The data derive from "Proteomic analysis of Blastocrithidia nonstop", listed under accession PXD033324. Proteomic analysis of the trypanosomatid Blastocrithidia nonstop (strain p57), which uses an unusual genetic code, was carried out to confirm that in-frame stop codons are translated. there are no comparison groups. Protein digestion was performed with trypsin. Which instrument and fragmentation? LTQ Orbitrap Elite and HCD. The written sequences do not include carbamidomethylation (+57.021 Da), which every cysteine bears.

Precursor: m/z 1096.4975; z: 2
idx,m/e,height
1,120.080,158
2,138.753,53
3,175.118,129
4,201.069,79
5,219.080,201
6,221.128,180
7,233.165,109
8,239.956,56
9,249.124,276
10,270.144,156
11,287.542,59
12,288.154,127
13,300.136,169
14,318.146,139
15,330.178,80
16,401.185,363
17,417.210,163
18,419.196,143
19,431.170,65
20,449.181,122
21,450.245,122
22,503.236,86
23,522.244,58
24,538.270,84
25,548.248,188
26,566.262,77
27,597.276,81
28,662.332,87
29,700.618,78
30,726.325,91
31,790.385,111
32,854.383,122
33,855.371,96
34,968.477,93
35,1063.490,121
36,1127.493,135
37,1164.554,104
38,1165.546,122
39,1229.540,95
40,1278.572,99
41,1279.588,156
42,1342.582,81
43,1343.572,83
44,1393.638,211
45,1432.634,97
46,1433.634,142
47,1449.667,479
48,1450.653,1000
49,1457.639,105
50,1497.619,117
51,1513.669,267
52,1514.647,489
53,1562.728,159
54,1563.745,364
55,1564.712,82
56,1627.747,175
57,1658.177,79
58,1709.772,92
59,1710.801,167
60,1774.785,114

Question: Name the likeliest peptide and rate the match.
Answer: MSVTFIGNNTCIQEM(+15.99)FQR
Confidence in the match: 0.99

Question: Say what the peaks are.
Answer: b13-NH3+ at 1449.667, b4-H2O+ at 401.185, y12+ at 1513.669, b2+ at 219.080, b5-H2O+ at 548.248, b3-H2O+ at 300.136, y13-CH4SO+ at 1562.728, imm(F) at 120.080, SVT-H2O internal at 270.144, b4+ at 419.196, b3+ at 318.146, y8+ at 1127.493, y1+ at 175.118, SVT internal at 288.154, y3+ at 450.245, y6+ at 854.383, y8-CH4SO+ at 1063.490, y6-CH4SO+ at 790.385, y5+ at 726.325, a5+ at 538.270, y10+ at 1342.582, y4+ at 597.276, b2-H2O+ at 201.069, b5+ at 566.262

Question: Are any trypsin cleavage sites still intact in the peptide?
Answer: None present.

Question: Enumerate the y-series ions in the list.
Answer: y1, y3, y4, y5, y6, y8, y10 and y12.

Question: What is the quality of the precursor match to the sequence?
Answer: From the calculated m/z, 1096.5003, an error of -2.5 ppm follows.